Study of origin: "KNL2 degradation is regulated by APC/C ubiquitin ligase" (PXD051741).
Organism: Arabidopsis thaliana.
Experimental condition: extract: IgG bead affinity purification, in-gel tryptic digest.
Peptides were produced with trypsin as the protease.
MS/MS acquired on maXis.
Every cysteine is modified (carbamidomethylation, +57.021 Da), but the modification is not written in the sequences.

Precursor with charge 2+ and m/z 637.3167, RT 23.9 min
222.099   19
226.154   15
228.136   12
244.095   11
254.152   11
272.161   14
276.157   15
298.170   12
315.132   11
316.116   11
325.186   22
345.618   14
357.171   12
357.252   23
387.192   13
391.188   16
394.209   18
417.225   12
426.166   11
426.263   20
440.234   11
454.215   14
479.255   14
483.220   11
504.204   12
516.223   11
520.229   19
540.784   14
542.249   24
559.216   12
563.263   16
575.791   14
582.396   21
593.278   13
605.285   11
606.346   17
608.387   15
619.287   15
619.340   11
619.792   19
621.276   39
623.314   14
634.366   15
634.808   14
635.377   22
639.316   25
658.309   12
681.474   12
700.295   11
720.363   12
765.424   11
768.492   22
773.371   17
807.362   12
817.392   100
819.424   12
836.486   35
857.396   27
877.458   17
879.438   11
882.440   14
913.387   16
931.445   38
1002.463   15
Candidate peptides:
* LGTANPVTEDEK: almost certain, 99%
Chemical formula: C53H88N14O22 | Calculated mass: 1272.6198 Da | Precursor mass error: -0.7 ppm | Cleavages seen: 7 of 11 | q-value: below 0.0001 | Order taken from the database: L1-T3, P6-V7, E11-K12
Marked peaks:
b3-18 254.152
b3 272.161
y2 276.157
b4-18 325.186
y3 391.188
y4 520.229
int PVTED 542.249
y5 621.276
y7 817.392
y8 931.445
y9 1002.463